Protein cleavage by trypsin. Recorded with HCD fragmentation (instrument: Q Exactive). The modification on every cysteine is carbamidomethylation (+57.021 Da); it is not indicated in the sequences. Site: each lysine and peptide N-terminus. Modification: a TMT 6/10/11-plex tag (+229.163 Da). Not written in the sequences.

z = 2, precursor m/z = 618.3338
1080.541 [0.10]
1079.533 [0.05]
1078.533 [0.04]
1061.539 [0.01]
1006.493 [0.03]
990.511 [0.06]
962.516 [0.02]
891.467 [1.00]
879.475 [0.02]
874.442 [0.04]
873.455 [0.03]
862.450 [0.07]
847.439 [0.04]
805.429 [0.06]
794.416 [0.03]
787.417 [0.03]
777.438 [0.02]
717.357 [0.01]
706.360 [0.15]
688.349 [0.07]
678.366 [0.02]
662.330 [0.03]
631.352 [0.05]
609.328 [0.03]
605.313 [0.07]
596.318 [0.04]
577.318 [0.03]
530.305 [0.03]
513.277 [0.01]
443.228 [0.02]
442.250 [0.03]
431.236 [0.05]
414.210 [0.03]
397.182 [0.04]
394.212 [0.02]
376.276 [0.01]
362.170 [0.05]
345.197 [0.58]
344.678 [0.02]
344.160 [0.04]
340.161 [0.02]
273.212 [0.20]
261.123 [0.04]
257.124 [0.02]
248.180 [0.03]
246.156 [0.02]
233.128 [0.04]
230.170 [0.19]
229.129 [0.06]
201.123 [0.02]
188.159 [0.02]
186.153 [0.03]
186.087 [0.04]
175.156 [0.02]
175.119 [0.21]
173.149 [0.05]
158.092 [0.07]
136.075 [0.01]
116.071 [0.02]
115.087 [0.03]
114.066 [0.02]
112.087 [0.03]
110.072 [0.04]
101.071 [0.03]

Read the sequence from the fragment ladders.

Charge 2+ and m/z 618.3338 put the neutral mass of the precursor at 1234.653 Da.

y ladder from the C-terminus, baseline water + proton = 19.018:
y1 175.119: +156.101 = R
y2 246.156: +71.037 = A
y4 431.236: +185.080 = maybe A + N, or G + Q; order not shown
y5 530.305: +99.069 = V
y6 631.352: +101.047 = T
y7 794.416: +163.064 = Y
y8 891.467: +97.051 = P
Interval from the last y ion to the full peptide (MH+): 344.19 = D with the terminal +229.16

b ions read from the N-terminal end; the starting point is a proton (1.007):
b1 345.197: +344.190 = D with the terminal +229.16
b2 442.250: +97.053 = P
b3 605.313: +163.063 = Y
b4 706.360: +101.047 = T
b5 805.429: +99.069 = V
b6 862.450: +57.021 = G
b7 990.511: +128.061 = Q
b8 1061.539: +71.028 = A
Subtract the last b ion from the whole peptide (MH+, less water): 156.11 = R

Matched peptide: DPYTVGQAR. Calculated mass: 1234.651 Da.

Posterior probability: 99%
Marked peaks: 175.119 y1; 246.156 y2; 431.236 y4; 530.305 y5; 631.352 y6; 794.416 y7; 891.467 y8; 345.197 b1; 442.250 b2; 605.313 b3; 706.360 b4; 805.429 b5; 862.450 b6; 990.511 b7; 1061.539 b8; 158.092 y1-17; 229.129 y2-17; 414.210 y4-17; 513.277 y5-17; 873.455 y8-18; 874.442 y8-17; 688.349 b4-18; 787.417 b5-18; 577.318 a3; 678.366 a4; 777.438 a5; 962.516 a7; 609.328 p-18^2+; 186.087 int. GQ; 201.123 int. TV; 233.128 int. PY-28; 257.124 int. GQA; 261.123 int. PY; 344.160 int. PYT-18; 362.170 int. PYT; 101.071 Imm-Q; 112.087 Imm-R-17; 136.075 Imm-Y; 230.170 cleaved tag